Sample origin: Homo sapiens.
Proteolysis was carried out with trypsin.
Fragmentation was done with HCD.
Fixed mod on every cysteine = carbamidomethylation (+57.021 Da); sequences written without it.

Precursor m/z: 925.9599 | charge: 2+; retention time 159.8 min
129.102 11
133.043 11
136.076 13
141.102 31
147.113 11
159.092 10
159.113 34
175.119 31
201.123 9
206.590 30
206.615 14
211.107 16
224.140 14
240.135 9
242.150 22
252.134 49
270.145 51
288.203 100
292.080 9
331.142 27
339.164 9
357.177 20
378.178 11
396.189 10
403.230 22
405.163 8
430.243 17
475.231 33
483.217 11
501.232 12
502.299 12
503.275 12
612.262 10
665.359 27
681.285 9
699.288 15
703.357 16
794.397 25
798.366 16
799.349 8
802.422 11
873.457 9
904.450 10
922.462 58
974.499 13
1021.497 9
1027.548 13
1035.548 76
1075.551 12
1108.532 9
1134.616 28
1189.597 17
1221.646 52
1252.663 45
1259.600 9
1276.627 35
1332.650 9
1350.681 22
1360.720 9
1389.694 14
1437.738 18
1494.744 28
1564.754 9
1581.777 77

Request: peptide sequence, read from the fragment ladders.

Precursor neutral mass is 1849.905 Da (m/z 925.9599, charge state 2+).

y fragments, read from the C-terminus, starting with one water and one proton (19.018):
y1 175.119: +156.101 = R
y2 288.203: +113.084 = L/I
y3 403.230: +115.027 = D
y4 502.299: +99.069 = V
y5 665.359: +163.060 = Y
y6 794.397: +129.038 = E
y7 922.462: +128.065 = Q
y8 1035.548: +113.086 = L/I
y9 1134.616: +99.068 = V
y10 1221.646: +87.030 = S
y11 1350.681: +129.035 = E
y13 1494.744: +144.063 = tentatively G + S, order unknown
y14 1581.777: +87.033 = S
Last y -> MH+ (whole peptide): 269.14 = an open gap

b series from the N-terminal end, starting value H+ (1.007):
b? 270.145: +269.138 = an open gap
b? 357.177: +87.032 = S
b? 501.232: +144.055 = tentatively G + S, order unknown

These singly charged ions give only part of the sequence: (269.138 Da)S(144.055 Da)ESVLQEYVDLR. Leu and Ile weigh the same, so both are written L.

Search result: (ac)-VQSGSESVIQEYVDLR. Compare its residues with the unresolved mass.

269.138 = (ac)-VQ (calculated 269.138)
144.055 = GS (calculated 144.053)
The peptide's calculated mass is 1849.906 Da.

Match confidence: firm, 99%
Explained peaks: [(175.12, "y1"), (288.20, "y2"), (403.23, "y3"), (502.30, "y4"), (665.36, "y5"), (794.40, "y6"), (922.46, "y7"), (1035.55, "y8"), (1134.62, "y9"), (1221.65, "y10"), (1350.68, "y11"), (1494.74, "y13"), (1581.78, "y14"), (270.15, "b2"), (357.18, "b3"), (501.23, "b5"), (904.45, "y7-H2O"), (1564.75, "y14-NH3"), (252.13, "b2-H2O"), (339.16, "b3-H2O"), (396.19, "b4-H2O"), (483.22, "b5-H2O"), (612.26, "b6-H2O"), (699.29, "b7-H2O"), (798.37, "b8-H2O"), (799.35, "b8-NH3"), (242.15, "a2"), (136.08, "Imm-Y")]